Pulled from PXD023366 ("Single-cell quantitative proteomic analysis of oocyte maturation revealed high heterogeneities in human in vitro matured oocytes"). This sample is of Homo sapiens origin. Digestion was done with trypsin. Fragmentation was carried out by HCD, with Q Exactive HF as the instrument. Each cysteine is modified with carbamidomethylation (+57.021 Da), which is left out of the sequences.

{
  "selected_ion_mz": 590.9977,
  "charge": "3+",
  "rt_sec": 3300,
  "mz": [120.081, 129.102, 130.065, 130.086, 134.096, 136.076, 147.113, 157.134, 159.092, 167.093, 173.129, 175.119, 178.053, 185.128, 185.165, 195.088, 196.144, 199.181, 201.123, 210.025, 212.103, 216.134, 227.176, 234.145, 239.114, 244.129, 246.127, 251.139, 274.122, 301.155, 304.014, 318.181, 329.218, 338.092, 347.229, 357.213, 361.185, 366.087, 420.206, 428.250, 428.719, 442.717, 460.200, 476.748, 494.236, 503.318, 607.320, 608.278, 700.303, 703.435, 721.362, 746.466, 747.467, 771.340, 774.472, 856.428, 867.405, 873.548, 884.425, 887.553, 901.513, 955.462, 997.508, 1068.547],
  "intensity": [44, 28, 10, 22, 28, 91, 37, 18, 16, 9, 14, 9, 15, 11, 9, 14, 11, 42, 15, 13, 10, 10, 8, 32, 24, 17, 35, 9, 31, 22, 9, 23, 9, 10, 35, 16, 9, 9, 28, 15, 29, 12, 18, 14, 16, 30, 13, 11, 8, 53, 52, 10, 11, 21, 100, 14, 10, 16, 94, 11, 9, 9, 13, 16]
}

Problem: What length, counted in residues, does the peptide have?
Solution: The peptide has 17 residues.

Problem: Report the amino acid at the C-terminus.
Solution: That is lysine (K).

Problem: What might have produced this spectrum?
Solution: LAGHDINYLALSGVLSK
Match probability: 99%
Also possible: none

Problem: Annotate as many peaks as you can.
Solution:
129.102 → y(1)-H2O+
130.086 → y(1)-NH3+
136.076 → Imm-Y
147.113 → y(1)+
157.134 → a(2)+
167.093 → GH-CO internal
173.129 → LS-CO internal
185.128 → b(2)+
195.088 → GH internal
201.123 → LS internal
216.134 → y(2)-H2O+
234.145 → y(2)+
244.129 → SGV internal
329.218 → y(3)-H2O+
347.229 → y(3)+
357.213 → LSGV internal
361.185 → b(7)++
442.717 → b(8)++
494.236 → b(5)+
503.318 → y(5)+
607.320 → b(6)+
703.435 → y(7)+
721.362 → b(7)+
774.472 → y(8)+
856.428 → a(8)+
867.405 → b(8)-NH3+
884.425 → b(8)+
887.553 → y(9)+
997.508 → b(9)+
1068.547 → b(10)+